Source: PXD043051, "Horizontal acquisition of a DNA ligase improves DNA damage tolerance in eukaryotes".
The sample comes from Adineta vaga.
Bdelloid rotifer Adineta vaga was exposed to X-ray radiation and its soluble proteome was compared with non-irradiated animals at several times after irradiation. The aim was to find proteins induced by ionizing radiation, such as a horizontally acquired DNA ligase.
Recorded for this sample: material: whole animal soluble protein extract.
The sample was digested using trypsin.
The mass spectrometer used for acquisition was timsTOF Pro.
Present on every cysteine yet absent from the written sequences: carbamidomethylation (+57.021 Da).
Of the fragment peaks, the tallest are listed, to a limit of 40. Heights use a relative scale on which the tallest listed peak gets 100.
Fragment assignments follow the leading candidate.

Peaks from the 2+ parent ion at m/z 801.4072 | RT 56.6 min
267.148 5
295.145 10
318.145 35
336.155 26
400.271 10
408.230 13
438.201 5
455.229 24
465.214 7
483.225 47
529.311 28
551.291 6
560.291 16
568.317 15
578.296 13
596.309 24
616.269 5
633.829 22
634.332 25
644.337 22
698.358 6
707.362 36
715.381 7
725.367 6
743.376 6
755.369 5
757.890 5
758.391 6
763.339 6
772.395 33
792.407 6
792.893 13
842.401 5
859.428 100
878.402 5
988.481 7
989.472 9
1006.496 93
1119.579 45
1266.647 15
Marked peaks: int(FF-CO) 267.148, int(FF) 295.145, b3-H2O 318.145, b3 336.155, y3 400.271, int(FFL) 408.230, a4 455.229, b4-H2O 465.214, b4 483.225, y4 529.311, y9-H2O^2 551.291, y9^2 560.291, a5 568.317, b5-H2O 578.296, b5 596.309, y10^2 633.829, y10^2 13C 634.332, y5 644.337, y11-H2O^2 698.358, y11^2 707.362, a6 715.381, b6-H2O 725.367, b6 743.376, y6-NH3 755.369, y12^2 757.890, y12^2 13C 758.391, y6 772.395, parent-NH3^2 792.893, y7-NH3 842.401, y7 859.428, y8-H2O 988.481, y8-NH3 989.472, y8 1006.496, y9 1119.579, y10 1266.647
Suggested sequence: STFFLFSQDERPK
P(correct): 99%
Molecular formula: C74H108N18O22
Calculated mass: 1600.7886 Da
Error: +7.0 ppm
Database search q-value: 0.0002
Neutral mass: 1600.800 Da
Termini: one end was not made by the enzyme
Stretches of unproven order: R11-K13